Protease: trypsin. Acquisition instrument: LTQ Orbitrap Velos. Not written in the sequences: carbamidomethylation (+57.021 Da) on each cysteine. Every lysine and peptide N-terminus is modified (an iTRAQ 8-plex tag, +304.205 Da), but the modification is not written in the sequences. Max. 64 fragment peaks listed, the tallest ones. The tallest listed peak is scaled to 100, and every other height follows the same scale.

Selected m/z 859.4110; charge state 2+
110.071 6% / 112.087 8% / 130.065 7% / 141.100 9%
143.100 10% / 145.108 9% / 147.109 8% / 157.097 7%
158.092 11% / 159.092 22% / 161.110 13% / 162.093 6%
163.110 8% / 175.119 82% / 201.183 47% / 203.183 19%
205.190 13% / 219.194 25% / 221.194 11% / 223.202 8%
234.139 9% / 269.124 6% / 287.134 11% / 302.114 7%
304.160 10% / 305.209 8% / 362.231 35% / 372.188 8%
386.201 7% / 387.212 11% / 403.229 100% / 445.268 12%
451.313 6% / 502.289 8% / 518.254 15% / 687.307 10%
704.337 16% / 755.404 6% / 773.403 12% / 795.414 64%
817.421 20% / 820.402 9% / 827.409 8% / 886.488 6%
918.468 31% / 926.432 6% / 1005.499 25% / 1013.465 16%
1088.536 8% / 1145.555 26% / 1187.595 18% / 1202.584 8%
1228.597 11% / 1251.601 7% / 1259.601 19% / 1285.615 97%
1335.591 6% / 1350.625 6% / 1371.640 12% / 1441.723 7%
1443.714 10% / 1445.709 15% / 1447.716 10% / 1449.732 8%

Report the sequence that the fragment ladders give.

Given a precursor m/z of 859.4110 and a charge of 2+, the neutral mass equals 1716.807 Da.

The y ladder begins at 19.018 (water plus a proton) and is read from the C-terminus:
y1 175.119: +156.101 = R
y2 304.160: +129.041 = E
y3 403.229: +99.069 = V
y4 518.254: +115.025 = D
y5 704.337: +186.083 = W
y6 817.421: +113.084 = L/I
y7 918.468: +101.047 = T
y8 1005.499: +87.031 = S
Going from the last y ion to the whole peptide (MH+): 712.32 = an open gap

The steps fix [712.32 Da]STLWDVER, where a mass stands for residues that they leave open. L stands for leucine or isoleucine, which have the same mass.

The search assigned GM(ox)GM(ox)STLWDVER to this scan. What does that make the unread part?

712.32 = (itraq8)-GM(ox)GM(ox) (calculated 712.319)
Whole peptide: calculated 1716.812 Da, measured 1716.807.

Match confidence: firm, 99%
Identified fragments: {"175.12": "y1", "304.16": "y2", "403.23": "y3", "518.25": "y4", "704.34": "y5", "817.42": "y6", "918.47": "y7", "1005.50": "y8", "362.23": "b1", "158.09": "y1-17", "287.13": "y2-17", "386.20": "y3-17", "687.31": "y5-17", "1088.54": "y9-64", "1145.56": "y10-64", "445.27": "b2-64", "502.29": "b3-64", "1251.60": "b9-64", "827.41": "precursor-64^2+", "112.09": "imm R-17", "159.09": "imm W"}